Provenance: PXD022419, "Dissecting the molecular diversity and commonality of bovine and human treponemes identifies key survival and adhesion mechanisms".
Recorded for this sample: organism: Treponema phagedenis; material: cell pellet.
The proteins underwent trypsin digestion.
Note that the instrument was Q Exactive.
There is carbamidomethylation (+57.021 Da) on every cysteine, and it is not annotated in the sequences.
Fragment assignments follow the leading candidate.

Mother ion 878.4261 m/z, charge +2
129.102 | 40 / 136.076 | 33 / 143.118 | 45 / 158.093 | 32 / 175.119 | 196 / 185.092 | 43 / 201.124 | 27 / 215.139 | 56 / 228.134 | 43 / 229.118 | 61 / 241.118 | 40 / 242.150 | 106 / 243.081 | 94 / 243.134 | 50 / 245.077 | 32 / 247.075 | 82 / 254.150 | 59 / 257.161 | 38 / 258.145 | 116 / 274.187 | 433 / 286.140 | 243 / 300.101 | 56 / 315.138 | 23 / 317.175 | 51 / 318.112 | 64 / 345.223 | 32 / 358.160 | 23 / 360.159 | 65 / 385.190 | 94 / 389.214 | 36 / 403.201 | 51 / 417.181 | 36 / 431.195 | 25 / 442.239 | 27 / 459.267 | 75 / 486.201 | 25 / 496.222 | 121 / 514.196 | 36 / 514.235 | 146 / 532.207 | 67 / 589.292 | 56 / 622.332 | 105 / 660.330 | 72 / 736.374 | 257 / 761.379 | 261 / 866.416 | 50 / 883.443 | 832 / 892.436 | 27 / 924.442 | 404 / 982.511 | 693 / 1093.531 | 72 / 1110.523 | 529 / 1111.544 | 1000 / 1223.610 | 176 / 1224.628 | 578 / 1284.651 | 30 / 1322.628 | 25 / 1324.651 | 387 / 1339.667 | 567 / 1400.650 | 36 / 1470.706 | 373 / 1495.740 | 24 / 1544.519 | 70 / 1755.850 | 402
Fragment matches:
y1: 175.12
y2: 274.19
y3: 345.22
y4: 459.27
y5: 622.33
y6: 736.37
y7: 883.44
y8: 982.51
y9: 1111.54
y10: 1224.63
y11: 1339.67
y12: 1470.71
b3: 286.14
b4: 417.18
b5: 532.21
y1-NH3: 158.09
y2-NH3: 257.16
y4-NH3: 442.24
y7-NH3: 866.42
y11-NH3: 1322.63
b5-H2O: 514.20
a3: 258.15
int DL-CO: 201.12
int LE-CO: 215.14
int DL: 229.12
int LE: 243.13
int MD: 247.08
int DLE: 358.16
int IMD: 360.16
imm Y: 136.08
Leading candidate: DGIMDLEVFNYNAVR
Probability correct: 99%
Not ruled out: none
Modified residues: none; Calculated mass: 1754.8298 Da; Precursor error: +4.5 ppm